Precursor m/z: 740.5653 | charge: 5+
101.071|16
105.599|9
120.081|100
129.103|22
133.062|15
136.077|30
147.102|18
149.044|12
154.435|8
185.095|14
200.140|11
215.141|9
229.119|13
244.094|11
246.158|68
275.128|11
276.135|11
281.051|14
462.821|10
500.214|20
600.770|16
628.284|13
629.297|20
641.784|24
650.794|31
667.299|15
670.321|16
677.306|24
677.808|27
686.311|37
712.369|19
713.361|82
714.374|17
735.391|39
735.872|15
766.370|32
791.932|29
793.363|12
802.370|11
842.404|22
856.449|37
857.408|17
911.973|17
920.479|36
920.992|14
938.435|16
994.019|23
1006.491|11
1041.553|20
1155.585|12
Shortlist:
1) HHQTYVNGFNTAVDQFQELSDLLAKEPSPAN[+0.9840]AR (0.90)
Chemical formula: C162H244N46O54; Calculated monoisotopic mass: 3697.7761 Da; Share of listed intensity explained: 63%; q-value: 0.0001; Organism: Saccharomyces cerevisiae; Order taken from the database: Q3-Y5, N7-Q15, S20-L23, A24-K25, P27-N31, A32-R33
Ions assigned:
- 120.081: imm(F)
- 713.361: y7
- 246.158: y2
- 735.391: y14 2+
- 856.449: y16 2+
- 920.479: y17 2+
- 766.370: b6
- 136.077: imm(Y)
- 791.932: y15 2+
- 677.808: b12-NH3 2+ isotope
- 677.306: b12-NH3 2+
- 641.784: b11-NH3 2+
- 994.019: y18 2+
- 842.404: y8
- 1041.553: y10
- 911.973: y17-NH3 2+
- 101.071: imm(Q)
- 667.299: b5
- 185.095: internal-PS
- 229.119: internal-DL
- 244.094: internal-DQ
- 200.140: internal-AK
- 275.128: b2
- 276.135: internal-QF

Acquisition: Sample: Saccharomyces cerevisiae. Protease for the digest: trypsin. Ion dissociation was performed by HCD.